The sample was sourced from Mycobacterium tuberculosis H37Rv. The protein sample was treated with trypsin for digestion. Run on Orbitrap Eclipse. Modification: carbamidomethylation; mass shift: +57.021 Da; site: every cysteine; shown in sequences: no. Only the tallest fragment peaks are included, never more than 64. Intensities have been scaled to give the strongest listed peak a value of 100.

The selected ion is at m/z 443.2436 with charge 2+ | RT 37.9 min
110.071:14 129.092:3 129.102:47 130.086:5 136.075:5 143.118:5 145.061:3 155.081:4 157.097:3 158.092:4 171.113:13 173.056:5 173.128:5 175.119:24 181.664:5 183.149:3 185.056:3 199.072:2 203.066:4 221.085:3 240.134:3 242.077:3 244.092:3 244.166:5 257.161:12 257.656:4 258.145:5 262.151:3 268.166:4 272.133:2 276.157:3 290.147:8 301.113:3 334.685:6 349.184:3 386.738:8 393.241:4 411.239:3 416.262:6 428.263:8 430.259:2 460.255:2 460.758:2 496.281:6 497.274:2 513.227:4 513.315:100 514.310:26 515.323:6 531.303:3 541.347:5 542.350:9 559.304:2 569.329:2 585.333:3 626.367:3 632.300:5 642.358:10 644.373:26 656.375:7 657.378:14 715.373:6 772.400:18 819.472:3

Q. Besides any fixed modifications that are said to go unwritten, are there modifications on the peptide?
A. No reportable modification.

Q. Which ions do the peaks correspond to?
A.
143.118	a2
158.092	y1-NH3
171.113	b2
175.119	y1
240.134	b3-H2O
257.161	y5²⁺
258.145	b3
268.166	int(PGL)
349.184	y7-H2O²⁺
416.262	y4
513.315	y5
715.373	y7
772.400	y8

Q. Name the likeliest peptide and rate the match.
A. {"LGSDPGLAR": "high, 99%"}

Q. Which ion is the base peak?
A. What appears at m/z 513.315 is y5, namely the last 5 residues (PGLAR), charge 1+.

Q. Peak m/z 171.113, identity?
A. Assignment for m/z 171.113: b2, i.e. the first 2 residues (LG), charge 1+.

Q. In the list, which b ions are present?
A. b2 and b3.